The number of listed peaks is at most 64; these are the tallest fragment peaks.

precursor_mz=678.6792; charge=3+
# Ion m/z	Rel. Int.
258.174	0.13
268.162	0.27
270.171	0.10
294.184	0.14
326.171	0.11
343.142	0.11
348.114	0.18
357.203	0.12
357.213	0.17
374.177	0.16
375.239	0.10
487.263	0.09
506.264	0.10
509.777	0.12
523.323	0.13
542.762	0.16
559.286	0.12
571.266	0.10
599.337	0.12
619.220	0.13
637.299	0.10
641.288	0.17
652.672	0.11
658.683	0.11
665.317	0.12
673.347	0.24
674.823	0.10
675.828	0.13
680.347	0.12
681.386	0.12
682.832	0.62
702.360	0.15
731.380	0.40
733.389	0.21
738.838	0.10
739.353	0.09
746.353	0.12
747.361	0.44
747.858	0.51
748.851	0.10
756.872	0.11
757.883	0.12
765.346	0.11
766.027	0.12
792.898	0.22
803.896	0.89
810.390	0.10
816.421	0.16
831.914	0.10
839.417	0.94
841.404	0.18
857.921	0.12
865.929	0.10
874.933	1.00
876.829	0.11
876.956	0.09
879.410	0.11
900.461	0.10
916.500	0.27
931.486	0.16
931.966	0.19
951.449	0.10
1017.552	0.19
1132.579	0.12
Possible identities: {"ATLAALETMDTGKPFLHAF": 0.99}
Modified residues: none
Elemental formula: C93H144N22O27S
Theoretical neutral mass: 2033.0292 Da
Bond coverage: 12 of 18
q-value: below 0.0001
From protein: Retinaldehyde dehydrogenase 3 (ALDH1A3, P47895)
Protein positions: 112-130
Order not fixed by the main ion series: A1-T2, T8-M9, G12-K13, P14-F15, H17-F19
Annotated peaks: {"874.933": "y16²⁺", "839.417": "y15²⁺", "803.896": "y14²⁺", "682.832": "y12²⁺", "747.858": "y13²⁺ 13C", "747.361": "y13²⁺", "731.380": "y6", "268.162": "b3-H2O", "916.500": "y8", "1017.552": "y9", "357.213": "b4", "931.486": "y17²⁺", "374.177": "y3", "523.323": "b6-H2O", "1132.579": "y10", "865.929": "y16-H2O²⁺", "738.838": "y13-NH3²⁺", "487.263": "y4"}

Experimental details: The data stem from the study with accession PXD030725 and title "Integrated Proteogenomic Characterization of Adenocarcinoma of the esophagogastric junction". The sample derives from Homo sapiens. Proteomic and phosphoproteomic profiling of esophagogastric junction adenocarcinoma tumors and paired normal adjacent tissues from patients. The design supports tumor versus normal adjacent tissue comparisons and comparison of proteomic subtypes among tumors. The sample: material: esophagogastric junction tissue. enzyme=trypsin. Data acquired on autoflex.